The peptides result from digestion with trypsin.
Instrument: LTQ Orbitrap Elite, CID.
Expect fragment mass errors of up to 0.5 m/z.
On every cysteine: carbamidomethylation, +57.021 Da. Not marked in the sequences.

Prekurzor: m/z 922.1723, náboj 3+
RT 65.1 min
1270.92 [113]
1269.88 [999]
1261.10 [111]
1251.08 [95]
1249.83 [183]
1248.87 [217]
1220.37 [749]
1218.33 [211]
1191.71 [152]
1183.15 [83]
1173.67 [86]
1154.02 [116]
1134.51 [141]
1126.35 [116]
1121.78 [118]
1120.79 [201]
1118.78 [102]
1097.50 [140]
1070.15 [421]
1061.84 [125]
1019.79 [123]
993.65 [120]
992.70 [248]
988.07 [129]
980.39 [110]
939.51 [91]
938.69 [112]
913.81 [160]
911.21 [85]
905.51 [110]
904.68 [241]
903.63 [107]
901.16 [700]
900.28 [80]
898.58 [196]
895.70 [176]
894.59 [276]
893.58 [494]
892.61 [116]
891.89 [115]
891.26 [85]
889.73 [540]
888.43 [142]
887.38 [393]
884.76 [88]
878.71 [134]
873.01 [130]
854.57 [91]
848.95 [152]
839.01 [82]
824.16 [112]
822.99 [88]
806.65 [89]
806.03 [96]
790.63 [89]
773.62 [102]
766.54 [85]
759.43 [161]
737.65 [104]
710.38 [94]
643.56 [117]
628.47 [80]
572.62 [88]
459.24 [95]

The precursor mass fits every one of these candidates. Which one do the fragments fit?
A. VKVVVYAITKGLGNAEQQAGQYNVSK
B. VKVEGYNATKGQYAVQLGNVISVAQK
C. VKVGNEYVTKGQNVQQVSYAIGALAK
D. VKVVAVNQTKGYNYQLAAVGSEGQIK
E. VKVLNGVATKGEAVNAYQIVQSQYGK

VKVGNEYVTKGQNVQQVSYAIGALAK (C). Matched ions (b and y): 3 for A, 4 for B, 22 for C, 9 for D and 3 for E.

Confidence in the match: high
Fragment matches: b8 (889.73), y9 (893.58), b16++ (887.38), y9 13C (894.59), y10 (992.70), y12 (1248.87), y11 (1120.79), y12 13C (1249.83), y21++ (1134.51), b20++ (1097.50), b19++ (1061.84), y10 13C (993.65), y11 13C (1121.78), y7 (643.56), b21++ (1154.02), y18++ (938.69), y16++ (824.16), b18++ (980.39), b10 (1118.78), y5 (459.24), b7 (790.63), y8 (806.65), y6 (572.62), b15++ (822.99)